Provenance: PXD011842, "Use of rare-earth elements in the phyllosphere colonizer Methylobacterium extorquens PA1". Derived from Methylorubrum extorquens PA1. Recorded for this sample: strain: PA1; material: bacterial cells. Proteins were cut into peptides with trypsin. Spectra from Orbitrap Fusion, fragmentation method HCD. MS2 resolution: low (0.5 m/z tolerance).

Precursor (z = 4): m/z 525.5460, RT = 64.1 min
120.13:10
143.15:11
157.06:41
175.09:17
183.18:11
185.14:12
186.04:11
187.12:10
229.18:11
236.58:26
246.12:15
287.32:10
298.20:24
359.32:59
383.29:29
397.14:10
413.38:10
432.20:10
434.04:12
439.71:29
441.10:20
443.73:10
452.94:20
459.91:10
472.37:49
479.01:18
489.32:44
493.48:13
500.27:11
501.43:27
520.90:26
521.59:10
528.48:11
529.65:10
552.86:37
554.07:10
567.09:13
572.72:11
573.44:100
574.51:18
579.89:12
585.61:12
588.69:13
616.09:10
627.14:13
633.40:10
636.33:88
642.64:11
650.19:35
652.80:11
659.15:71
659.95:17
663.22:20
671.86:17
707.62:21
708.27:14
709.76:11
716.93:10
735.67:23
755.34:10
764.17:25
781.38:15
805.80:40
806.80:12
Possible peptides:
  LALDTHKDHLGDPLTILAR [99%]
Elemental formula: C93H155N27O28 | Precursor error: +0.7 ppm | Matched intensity: 34% | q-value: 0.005 | Neutral mass: 2098.155 Da
Explained peaks:
157.06 → y1-H2O or a2
175.09 → y1
185.14 → b2
229.18 → y2-NH3
246.12 → y2
298.20 → b3
359.32 → y3
472.37 → y4
573.44 → y5
574.51 → y5 isotope
659.15 → b12++
707.62 → b13++
764.17 → b14++